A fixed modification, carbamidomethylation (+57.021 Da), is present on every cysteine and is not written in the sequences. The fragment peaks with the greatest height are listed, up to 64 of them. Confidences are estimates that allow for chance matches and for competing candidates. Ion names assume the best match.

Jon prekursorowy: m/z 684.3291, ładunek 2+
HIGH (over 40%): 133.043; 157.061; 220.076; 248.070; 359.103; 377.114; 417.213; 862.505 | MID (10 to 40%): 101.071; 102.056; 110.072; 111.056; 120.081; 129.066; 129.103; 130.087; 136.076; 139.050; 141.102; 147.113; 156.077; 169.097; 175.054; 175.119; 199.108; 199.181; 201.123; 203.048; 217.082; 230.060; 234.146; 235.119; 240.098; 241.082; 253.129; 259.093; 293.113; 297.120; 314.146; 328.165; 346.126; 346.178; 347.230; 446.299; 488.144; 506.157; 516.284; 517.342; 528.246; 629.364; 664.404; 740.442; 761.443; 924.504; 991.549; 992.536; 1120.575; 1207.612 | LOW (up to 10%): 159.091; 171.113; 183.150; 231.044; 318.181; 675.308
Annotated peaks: 147.113 y1, 234.146 y2, 347.230 y3, 446.299 y4, 664.404 y6, 862.505 y8, 991.549 y9, 248.070 b2, 377.114 b3, 506.157 b4, 129.103 y1-H2O, 130.087 y1-NH3, 230.060 b2-H2O, 359.103 b3-H2O, 488.144 b4-H2O, 133.043 a1, 220.076 a2, 171.113 int AV, 199.108 int PT, 201.123 int LS, 217.082 int SE, 241.082 int EE-H2O, 259.093 int EE, 318.181 int FAV, 328.165 int PTF-H2O, 346.126 int SEE, 346.178 int PTF, 417.213 int PTFA, 516.284 int PTFAV, 629.364 int PTFAVL, 102.056 imm. E, 120.081 imm. F
Best candidate: CSEEPTFAVLSK (prob. 99%)
Mods: only the fixed ones
Molecular formula: C59H94N14O21S
Matched intensity: 64%
Cleavages seen: 8 of 11
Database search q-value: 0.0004
Specificity: one end was not made by the enzyme
Residues the ladder does not order: C1-S2, P5-T6, F7-A8

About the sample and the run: The protein sample was treated with trypsin for digestion. Tandem mass spectra were obtained by HCD.